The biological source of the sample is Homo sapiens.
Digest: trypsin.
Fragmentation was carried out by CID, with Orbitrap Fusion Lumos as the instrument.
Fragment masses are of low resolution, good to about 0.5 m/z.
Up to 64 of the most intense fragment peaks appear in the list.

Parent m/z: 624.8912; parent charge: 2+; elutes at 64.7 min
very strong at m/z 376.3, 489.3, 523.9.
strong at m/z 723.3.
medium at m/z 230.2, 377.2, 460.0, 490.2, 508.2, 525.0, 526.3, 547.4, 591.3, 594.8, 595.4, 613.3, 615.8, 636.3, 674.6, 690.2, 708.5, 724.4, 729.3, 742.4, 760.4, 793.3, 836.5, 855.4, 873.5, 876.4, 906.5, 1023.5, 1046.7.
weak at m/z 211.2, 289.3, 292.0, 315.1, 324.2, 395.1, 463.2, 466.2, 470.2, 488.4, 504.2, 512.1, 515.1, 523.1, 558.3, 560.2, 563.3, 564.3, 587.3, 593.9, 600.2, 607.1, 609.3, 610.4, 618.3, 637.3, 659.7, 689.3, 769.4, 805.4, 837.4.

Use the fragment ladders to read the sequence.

Precursor (2+) at m/z 624.8912: neutral mass 1247.768 Da.

y ladder (C-terminus first), start = water + proton (19.018):
y1 376.3: +357.3 = K(+229.16)
y2 489.3: +113.0 = L/I
y3 636.3: +147.0 = F
y4 723.3: +87.0 = S
y5 836.5: +113.2 = L/I
y7 1046.7: +210.2 = possibly L/I + P
Delta (MH+ - last y): 202.1 = possibly A + M, or C + V, or D + S, or T + T

Here is the b series, read from the N-terminus and starting from a proton (1.007):
b? 526.3: +525.3 = an unread stretch
b? 613.3: +87.0 = S
b? 760.4: +147.1 = F
b? 873.5: +113.1 = L/I
Last b -> MH+ - H2O (whole peptide): 357.3 = K(+229.16)

From these steps alone: [gap 202.1][gap 210.2]LSFLK(tmt). Leu and Ile weigh the same, so both are written L.

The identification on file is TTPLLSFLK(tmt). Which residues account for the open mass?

TT accounts for the 202.1 gap (calc. 202.095).
PL accounts for the 210.2 gap (calc. 210.137).
The whole peptide comes to 1247.769 Da, against 1247.768 measured.

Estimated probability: 99%
Ion assignments: 376.3 -> y1 | 489.3 -> y2 | 636.3 -> y3 | 723.3 -> y4 | 836.5 -> y5 | 1046.7 -> y7 | 523.9 -> y7^2+ | 526.3 -> b5 | 613.3 -> b6 | 760.4 -> b7 | 873.5 -> b8 | 508.2 -> b5-H2O | 742.4 -> b7-H2O | 615.8 -> prec-H2O^2+ | 377.2 -> y1 isotope | 490.2 -> y2 isotope | 637.3 -> y3 isotope | 724.4 -> y4 isotope | 837.4 -> y5 isotope